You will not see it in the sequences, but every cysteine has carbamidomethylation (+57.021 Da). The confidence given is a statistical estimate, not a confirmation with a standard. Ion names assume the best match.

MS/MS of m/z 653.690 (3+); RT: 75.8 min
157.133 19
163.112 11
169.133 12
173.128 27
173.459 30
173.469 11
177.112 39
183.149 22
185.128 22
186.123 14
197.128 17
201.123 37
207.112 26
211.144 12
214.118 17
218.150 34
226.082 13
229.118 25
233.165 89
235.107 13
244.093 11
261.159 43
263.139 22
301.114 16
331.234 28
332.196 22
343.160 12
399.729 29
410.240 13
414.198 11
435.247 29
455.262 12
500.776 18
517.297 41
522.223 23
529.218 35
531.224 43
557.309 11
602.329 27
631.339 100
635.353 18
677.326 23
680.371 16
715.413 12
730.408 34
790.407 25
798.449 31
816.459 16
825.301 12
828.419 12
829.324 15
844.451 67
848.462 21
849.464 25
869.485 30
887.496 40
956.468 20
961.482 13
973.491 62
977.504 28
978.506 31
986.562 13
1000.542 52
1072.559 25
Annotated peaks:
y(2) +AK 218.150
y(3) +I 331.234
y(5) +GE 517.297
y(6) +N 631.339
y(7) +V 730.408
y(8) +N 844.451
y(9) +E 973.491
y(10) +V 1072.559
b(2) +FL 261.159
b(6) 602.329
b(7) +L 715.413
b(8) +T 816.459
b(9) +A 887.496
b(10) +V 986.562
y(2)-NH3 201.123
y(9)-NH3 956.468
b(8)-H2O 798.449
b(9)-H2O 869.485
a(2) 233.165
IA-CO internal 157.133
IA internal 185.128
NV-CO internal 186.123
NV internal 214.118
EN-H2O internal 226.082
VE internal 229.118
EN internal 244.093
NGE internal 301.114
VEN internal 343.160
AVEN internal 414.198
Sequence: FLGQGVLTAVENVNGEIAK (99%)
Modified residues: none; Formula: C87H143N23O28; Calculated monoisotopic mass: 1958.0473 Da; Intensity explained: 54%; Bond coverage: 12 of 18; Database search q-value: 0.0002; Precursor neutral mass: 1958.048 Da; Stretches of unproven order: F1-L2, G3-V6, G15-E16, A18-K19

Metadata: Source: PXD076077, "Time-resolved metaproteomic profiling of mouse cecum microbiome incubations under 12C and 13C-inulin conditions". Proteolysis: trypsin. Fragment spectra were generated by HCD and measured on Orbitrap Fusion.